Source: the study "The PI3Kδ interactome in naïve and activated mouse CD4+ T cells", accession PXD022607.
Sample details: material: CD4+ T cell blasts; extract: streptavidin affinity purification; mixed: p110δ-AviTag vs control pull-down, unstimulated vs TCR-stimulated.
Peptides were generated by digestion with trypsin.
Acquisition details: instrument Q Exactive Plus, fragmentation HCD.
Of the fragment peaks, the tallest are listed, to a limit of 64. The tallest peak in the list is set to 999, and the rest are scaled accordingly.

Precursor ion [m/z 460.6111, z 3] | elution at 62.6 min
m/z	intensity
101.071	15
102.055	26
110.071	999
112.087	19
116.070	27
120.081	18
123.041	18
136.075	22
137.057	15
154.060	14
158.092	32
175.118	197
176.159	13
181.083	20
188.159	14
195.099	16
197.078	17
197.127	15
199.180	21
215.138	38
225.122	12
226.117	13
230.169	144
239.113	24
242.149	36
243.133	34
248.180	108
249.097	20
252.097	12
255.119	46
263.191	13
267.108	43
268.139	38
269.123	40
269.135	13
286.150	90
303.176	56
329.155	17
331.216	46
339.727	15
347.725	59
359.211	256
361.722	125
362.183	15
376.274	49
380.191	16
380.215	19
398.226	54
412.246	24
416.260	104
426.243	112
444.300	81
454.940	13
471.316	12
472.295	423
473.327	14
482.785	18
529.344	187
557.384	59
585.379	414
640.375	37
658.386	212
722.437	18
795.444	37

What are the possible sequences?
(tmt)-ELLHEIIQR
Certainty: confident, 99%

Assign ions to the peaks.
101.071 is immonium Q, 102.055 is immonium E, 110.071 is immonium H, 112.087 is immonium R-NH3, 158.092 is y1-NH3+, 175.118 is y1+, 215.138 is internal EI-CO, 225.122 is internal EI-H2O, 230.169 is tag ion, 239.113 is internal HE-CO, 242.149 is internal IQ, 243.133 is internal EI, 249.097 is internal HE-H2O, 267.108 is internal HE, 286.150 is y2-NH3+, 303.176 is y2+, 331.216 is a1+, 359.211 is b1+, 361.722 is b4++, 362.183 is internal LHE-H2O, 380.191 is internal LHE, 398.226 is y6++, 416.260 is y3+, 426.243 is b5++, 444.300 is a2+, 472.295 is b2+, 482.785 is b6++, 529.344 is y4+, 557.384 is a3+, 585.379 is b3+, 640.375 is y5-H2O+, 658.386 is y5+, 722.437 is b4+, 795.444 is y6+